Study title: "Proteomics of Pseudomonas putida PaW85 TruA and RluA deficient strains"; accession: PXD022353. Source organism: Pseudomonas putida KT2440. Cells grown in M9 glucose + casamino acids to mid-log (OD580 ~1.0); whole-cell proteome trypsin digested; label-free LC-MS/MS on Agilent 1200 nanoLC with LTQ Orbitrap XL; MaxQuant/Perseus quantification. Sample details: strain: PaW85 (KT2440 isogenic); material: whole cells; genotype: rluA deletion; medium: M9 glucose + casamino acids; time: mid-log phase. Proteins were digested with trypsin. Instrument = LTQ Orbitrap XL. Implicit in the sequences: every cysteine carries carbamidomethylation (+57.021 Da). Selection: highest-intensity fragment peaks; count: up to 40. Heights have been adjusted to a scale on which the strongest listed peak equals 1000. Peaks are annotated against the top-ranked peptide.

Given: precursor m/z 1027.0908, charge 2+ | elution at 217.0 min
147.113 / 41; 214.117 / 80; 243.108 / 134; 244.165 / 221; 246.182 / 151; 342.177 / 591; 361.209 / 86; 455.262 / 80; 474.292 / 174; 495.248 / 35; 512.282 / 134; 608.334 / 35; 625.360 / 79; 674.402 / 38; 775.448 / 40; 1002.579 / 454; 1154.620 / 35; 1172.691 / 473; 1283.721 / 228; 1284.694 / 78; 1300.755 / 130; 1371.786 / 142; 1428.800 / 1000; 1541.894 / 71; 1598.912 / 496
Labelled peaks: 147.113 y1 +K, 246.182 y2 +V, 361.209 y3 +D, 474.292 y4 +L, 674.402 y6 +TV, 775.448 y7 +T, 1002.579 y10 +GGL, 1172.691 y12 +GL, 1300.755 y13 +Q, 1371.786 y14 +A, 1428.800 y15 +G, 1541.894 y16 +I, 1598.912 y17 +G, 214.117 b2 +VN, 342.177 b3 +Q, 455.262 b4 +L, 512.282 b5 +G, 625.360 b6 +I, 1283.721 y13-NH3, 495.248 b5-NH3, 608.334 b6-NH3, 243.108 internal NQ
Best candidate: VNQLGIGAQGLGGLTTVLDVK (confidence 0.99)
Formula: C90H157N25O29
Matched intensity: 93%
Cleavages seen: 15 of 20
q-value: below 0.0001
Protein: Fumarate hydratase class I (PP_0897, Q88PF3)
Precursor neutral mass: 2052.167 Da